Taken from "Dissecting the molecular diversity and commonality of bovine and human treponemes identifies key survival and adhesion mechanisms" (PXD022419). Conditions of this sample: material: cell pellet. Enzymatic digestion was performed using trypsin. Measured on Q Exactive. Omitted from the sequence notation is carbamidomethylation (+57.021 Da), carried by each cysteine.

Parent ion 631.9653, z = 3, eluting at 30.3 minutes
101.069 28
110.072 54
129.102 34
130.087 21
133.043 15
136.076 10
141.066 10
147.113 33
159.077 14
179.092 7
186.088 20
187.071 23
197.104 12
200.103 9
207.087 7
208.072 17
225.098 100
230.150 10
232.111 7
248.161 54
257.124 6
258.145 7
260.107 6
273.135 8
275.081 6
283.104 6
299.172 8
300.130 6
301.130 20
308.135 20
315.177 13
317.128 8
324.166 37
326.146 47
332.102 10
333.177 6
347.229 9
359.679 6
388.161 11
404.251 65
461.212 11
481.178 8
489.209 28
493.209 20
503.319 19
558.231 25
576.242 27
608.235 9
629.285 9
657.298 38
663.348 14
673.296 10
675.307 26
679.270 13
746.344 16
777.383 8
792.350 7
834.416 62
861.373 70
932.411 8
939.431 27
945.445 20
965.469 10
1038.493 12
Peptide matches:
  TSHYSVADAQGNCVGVTK - 99%
Calculated monoisotopic mass: 1892.8687 Da; Error: +2.8 ppm; Explained intensity: 79%; Bonds covered: 14 of 17; Specificity: one end was not made by the enzyme; Residues the ladder does not order: T1-H3, G11-N12
Matched peaks:
101.069 28 ?
110.072 54 immonium H
129.102 34 y1-18
130.087 21 y1-17
133.043 15 immonium C(cam)
136.076 10 immonium Y
141.066 10 ?
147.113 33 y1
159.077 14 AD-28 internal
179.092 7 ?
186.088 20 QG internal
187.071 23 AD internal
197.104 12 SH-28 internal
200.103 9 AQ internal
207.087 7 SH-18 internal
208.072 17 ?
225.098 100 SH internal
230.150 10 y2-18
232.111 7 CV-28 internal
248.161 54 y2
257.124 6 AQG internal
258.145 7 SVA internal
260.107 6 CV internal
273.135 8 HY-28 internal
275.081 6 NC internal
283.104 6 ?
299.172 8 ?
300.130 6 QGN internal
301.130 20 HY internal
308.135 20 b3-18
315.177 13 ?
317.128 8 CVG internal
324.166 37 ?
326.146 47 b3
332.102 10 GNC internal
333.177 6 ?
347.229 9 y3
359.679 6 ?
388.161 11 SHY internal
404.251 65 y4
461.212 11 a4
481.178 8 ?
489.209 28 b4
493.209 20 ?
503.319 19 y5
558.231 25 b5-18
576.242 27 b5
608.235 9 ?
629.285 9 ?
657.298 38 b6-18
663.348 14 y6
673.296 10 ?
675.307 26 b6
679.270 13 ?
746.344 16 b7
777.383 8 ?
792.350 7 ?
834.416 62 y8
861.373 70 b8
932.411 8 b9
939.431 27 ?
945.445 20 y9-17
965.469 10 ?
1038.493 12 ?